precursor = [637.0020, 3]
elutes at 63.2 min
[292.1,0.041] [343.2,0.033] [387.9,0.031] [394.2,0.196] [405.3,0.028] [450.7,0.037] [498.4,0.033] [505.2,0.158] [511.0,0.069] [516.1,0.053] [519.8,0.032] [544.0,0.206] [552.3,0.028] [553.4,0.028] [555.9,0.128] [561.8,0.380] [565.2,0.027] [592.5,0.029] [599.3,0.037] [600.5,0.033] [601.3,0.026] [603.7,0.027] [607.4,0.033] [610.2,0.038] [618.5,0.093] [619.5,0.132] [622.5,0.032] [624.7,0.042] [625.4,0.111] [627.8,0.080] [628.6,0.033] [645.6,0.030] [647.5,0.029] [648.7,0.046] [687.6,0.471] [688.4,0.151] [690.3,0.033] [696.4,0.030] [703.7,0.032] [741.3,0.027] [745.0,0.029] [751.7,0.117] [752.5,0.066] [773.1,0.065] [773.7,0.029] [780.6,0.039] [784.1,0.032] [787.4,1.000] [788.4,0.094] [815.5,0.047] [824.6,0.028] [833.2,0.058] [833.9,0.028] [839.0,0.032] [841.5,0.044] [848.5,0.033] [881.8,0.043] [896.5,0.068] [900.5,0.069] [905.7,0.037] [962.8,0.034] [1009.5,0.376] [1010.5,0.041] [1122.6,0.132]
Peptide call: AGVDPNATLGLLPDAEIDK (secure)
Modifications: none | Molecular formula: C83H137N21O30 | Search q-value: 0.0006 | Measured neutral mass: 1907.984 Da
Annotation: 343.2 [b4], 394.2 [y7++], 505.2 [b11++], 561.8 [b12++], 592.5 [y11++], 625.4 [b7], 690.3 [y6], 784.1 [y15++], 787.4 [y7], 788.4 [y7 M+1], 841.5 [y16++], 896.5 [b10], 900.5 [y8], 1009.5 [b11], 1010.5 [b11 M+1], 1122.6 [b12]

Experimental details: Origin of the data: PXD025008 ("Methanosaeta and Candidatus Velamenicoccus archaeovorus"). Proteolytic enzyme: trypsin. Setup: LTQ Orbitrap Velos, CID. Low-resolution MS/MS; allow 0.5 m/z on fragment masses.